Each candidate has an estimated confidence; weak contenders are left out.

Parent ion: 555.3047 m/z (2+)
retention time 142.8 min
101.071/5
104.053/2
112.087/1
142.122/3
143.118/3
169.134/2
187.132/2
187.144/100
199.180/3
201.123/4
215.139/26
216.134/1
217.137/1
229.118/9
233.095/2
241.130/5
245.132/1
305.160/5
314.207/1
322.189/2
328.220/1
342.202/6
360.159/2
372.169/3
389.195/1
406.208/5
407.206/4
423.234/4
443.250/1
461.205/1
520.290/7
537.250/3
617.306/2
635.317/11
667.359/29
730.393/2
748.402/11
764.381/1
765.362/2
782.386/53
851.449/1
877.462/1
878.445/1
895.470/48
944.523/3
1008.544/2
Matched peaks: {"y2": 322.19, "y3": 423.23, "y5": 667.36, "y6": 782.39, "y7": 895.47, "b2": 215.14, "b3": 328.22, "b4": 443.25, "b8": 944.52, "y2-NH3": 305.16, "y3-NH3": 406.21, "y4-NH3": 537.25, "y6-H2O": 764.38, "y6-NH3": 765.36, "y7-H2O": 877.46, "y7-NH3": 878.45, "a2": 187.14, "internal ID-CO": 201.12, "internal IM-CO": 217.14, "internal ID": 229.12, "internal MT": 233.10, "internal IM": 245.13, "internal LID": 342.20, "internal DIM": 360.16, "internal MTR": 389.20, "internal DIMT": 461.21, "imm M": 104.05, "imm R-NH3": 112.09}
Putative peptide: TLIDIMTRF (99%)
Mods: none
Elemental formula: C50H84N12O14S
Backbone bonds with an ion: 6 of 8
Protein: Hexokinase-1 (HK1, P19367)
Residues: 35-43
Species: Homo sapiens
Observed mass: 1108.595 Da

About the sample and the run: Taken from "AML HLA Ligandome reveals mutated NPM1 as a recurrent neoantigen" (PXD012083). Species: Homo sapiens. The sample: material: peripheral blood mononuclear cells; clinical group: acute myeloid leukemia; extract: HLA-bound peptides (immunoprecipitation). The peptides under study were measured in the absence of a protease digestion step. How were the ions fragmented? By HCD.